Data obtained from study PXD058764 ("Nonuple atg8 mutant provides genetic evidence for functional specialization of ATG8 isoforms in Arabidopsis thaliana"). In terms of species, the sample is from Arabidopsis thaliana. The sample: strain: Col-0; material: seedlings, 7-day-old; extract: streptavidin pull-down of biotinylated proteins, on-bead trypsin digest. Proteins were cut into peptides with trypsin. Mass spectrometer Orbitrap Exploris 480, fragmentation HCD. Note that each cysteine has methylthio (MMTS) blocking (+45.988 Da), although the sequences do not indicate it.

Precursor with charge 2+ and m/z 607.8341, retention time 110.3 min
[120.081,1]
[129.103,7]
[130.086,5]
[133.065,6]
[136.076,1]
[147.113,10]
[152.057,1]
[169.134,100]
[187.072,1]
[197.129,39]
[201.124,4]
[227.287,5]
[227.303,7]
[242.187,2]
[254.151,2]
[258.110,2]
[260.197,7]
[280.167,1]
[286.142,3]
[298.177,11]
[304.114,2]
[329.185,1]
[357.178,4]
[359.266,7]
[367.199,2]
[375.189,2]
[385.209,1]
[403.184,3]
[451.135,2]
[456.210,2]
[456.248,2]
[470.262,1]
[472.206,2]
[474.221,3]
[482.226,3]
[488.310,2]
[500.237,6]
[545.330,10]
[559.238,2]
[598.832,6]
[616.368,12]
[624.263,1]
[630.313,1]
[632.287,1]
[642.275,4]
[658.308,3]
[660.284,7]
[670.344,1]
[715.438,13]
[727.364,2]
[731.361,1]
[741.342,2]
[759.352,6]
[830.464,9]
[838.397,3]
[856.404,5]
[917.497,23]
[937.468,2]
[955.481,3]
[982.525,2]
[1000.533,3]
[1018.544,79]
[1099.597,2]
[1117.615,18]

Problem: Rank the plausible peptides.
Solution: PVTSDVAGEVLK
ID confidence: very strong, 99%

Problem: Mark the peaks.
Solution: 129.103 [y1-H2O], 130.086 [y1-NH3], 147.113 [y1], 169.134 [a2], 187.072 [int GE], 197.129 [b2], 201.124 [int VT], 242.187 [y2-H2O], 258.110 [int AGE], 260.197 [y2], 280.167 [b3-H2O], 286.142 [int DVA], 298.177 [b3], 304.114 [int TSD], 357.178 [int VAGE], 359.266 [y3], 367.199 [b4-H2O], 385.209 [b4], 403.184 [int VTSD], 482.226 [b5-H2O], 488.310 [y4], 500.237 [b5], 545.330 [y5], 598.832 [p-H2O++], 616.368 [y6], 670.344 [b7], 715.438 [y7], 727.364 [b8], 830.464 [y8], 838.397 [b9-H2O], 856.404 [b9], 917.497 [y9], 937.468 [b10-H2O], 955.481 [b10], 1000.533 [y10-H2O], 1018.544 [y10], 1099.597 [y11-H2O], 1117.615 [y11]